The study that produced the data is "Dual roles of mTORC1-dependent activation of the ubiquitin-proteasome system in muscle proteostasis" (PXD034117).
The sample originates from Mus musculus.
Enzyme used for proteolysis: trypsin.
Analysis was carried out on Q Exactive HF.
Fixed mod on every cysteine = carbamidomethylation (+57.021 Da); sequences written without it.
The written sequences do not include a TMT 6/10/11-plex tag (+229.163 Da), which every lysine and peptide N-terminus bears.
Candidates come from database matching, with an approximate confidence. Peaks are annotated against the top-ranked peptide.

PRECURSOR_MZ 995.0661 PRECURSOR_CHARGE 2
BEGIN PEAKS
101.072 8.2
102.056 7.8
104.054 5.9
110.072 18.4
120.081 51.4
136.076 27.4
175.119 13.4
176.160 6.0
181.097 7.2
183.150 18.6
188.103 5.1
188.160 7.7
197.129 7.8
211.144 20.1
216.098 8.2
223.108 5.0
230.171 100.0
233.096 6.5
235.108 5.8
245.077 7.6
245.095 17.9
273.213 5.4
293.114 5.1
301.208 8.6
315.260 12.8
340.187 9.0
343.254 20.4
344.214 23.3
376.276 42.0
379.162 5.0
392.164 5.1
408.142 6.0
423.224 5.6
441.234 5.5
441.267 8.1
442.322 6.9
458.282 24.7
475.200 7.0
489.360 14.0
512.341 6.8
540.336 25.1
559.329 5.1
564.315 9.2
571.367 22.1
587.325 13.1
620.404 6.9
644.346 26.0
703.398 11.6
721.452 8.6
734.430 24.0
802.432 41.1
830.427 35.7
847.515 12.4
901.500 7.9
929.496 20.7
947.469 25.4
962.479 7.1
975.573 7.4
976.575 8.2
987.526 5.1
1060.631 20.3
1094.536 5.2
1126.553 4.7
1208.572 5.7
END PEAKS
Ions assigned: [(376.276, "y1 +K"), (489.360, "y2 +I"), (620.404, "y3 +M"), (721.452, "y4 +T"), (1060.631, "y7 +PLE"), (343.254, "b1 +L"), (458.282, "b2 +D"), (587.325, "b3 +E"), (644.346, "b4 +G"), (830.427, "b5 +W"), (929.496, "b6 +V"), (315.260, "a1"), (559.329, "a3"), (802.432, "a5"), (901.500, "a6"), (340.187, "internal PLE"), (441.234, "internal PLET"), (102.056, "imm E"), (104.054, "imm M"), (230.171, "intact tag")]
Leading candidate: LDEGWVPLETMIK [99%]
Monoisotopic mass: 1988.1058 Da
Precursor error: +5.9 ppm
Backbone bonds with an ion: 10 of 12
Measured neutral mass: 1988.118 Da